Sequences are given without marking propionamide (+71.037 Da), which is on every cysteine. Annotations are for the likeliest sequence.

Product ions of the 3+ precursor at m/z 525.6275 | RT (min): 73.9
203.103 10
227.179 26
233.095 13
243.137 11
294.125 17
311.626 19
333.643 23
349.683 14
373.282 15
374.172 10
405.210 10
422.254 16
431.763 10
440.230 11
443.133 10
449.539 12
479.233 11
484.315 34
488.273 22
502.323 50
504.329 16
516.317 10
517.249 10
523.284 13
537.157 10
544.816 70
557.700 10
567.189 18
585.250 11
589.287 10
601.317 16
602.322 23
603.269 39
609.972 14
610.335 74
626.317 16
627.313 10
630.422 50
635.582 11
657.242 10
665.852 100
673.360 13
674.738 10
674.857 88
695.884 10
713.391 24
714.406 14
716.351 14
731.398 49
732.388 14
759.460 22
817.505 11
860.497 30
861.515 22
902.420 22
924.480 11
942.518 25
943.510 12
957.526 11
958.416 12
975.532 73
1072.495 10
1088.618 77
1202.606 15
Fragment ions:
ion	m/z
y3+ +LLK	373.28
y4+ +E	502.32
y5+ +K	630.42
y6+ +E	759.46
y7+ +T	860.50
y8+ +D	975.53
y8++	488.27
y9+ +L	1088.62
y9++	544.82
y10++ +M	610.34
y11++ +E	674.86
y12++ +L	731.40
b2+ +LL	227.18
b10+	1202.61
y4-H2O+	484.32
y8-H2O+	957.53
y11-H2O++	665.85
internal-LEM	374.17
Candidate: LLEMLDTEKELLK
Assignment confidence: 0.99
Calculated mass: 1573.8637 Da | Precursor error: -1.9 ppm | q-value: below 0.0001 | From protein: Coiled-coil domain-containing protein 91 (CCDC91, Q7Z6B0) | Position in protein: 258-270 | Taxon: Homo sapiens | Observed mass: 1573.861 Da | Stretches of unproven order: L11-K13

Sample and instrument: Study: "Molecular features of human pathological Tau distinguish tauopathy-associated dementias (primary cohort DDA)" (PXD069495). Species of origin: Homo sapiens. Conditions of this sample: material: cerebral cortex; clinical group: chronic traumatic encephalopathy; extract: sarkosyl-insoluble fraction. Proteolytic enzyme: trypsin. Source instrument: timsTOF Pro.